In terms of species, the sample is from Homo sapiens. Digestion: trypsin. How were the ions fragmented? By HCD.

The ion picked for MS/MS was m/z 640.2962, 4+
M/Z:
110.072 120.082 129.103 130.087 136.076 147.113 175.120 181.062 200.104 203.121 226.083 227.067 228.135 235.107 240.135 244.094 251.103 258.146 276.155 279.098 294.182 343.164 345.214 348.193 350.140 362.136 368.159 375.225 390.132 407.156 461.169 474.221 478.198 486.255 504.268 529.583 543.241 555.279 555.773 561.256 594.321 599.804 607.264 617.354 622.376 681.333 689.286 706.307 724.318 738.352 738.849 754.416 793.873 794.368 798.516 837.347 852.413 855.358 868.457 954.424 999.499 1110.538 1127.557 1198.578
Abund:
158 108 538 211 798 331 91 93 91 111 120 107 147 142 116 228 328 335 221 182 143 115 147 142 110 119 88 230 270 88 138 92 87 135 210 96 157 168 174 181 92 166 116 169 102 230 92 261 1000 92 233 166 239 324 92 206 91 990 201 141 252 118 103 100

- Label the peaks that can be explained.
  147.113 y1 +K | 276.155 y2 +E | 375.225 y3 +V | 504.268 y4 +Q[Deamidated] | 617.354 y5 +I | 754.416 y6 +H | 868.457 y7 +N | 999.499 y8 +M | 1127.557 y9 +Q | 599.804 y10^2+ +A | 681.333 y11^2+ +Y | 738.849 y12^2+ +D | 852.413 y14^2+ +VQ | 474.221 b4 | 561.256 b5 +S | 724.318 b6 +Y | 855.358 b7 +M | 954.424 b8 +V | 129.103 y1-18 | 130.087 y1-17 | 258.146 y2-18 | 486.255 y4-18 | 1110.538 y9-17 | 555.279 y9-18^2+ | 555.773 y9-17^2+ | 793.873 y13-18^2+ | 794.368 y13-17^2+ | 543.241 b5-18 | 706.307 b6-18 | 837.347 b7-18 | 200.104 internal-AQ | 228.135 internal-VQ | 235.107 internal-YA | 244.094 internal-QD | 251.103 internal-SY | 279.098 internal-DY | 343.164 internal-VQD | 407.156 internal-QDY | 478.198 internal-QDYA | 110.072 Imm-H | 136.076 Imm-Y

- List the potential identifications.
  KSEESYMVQDYAQMNHIQ[Deamidated]VEK (0.99)

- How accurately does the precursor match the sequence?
  Error in ppm: +3.6 (calculated m/z 640.2939).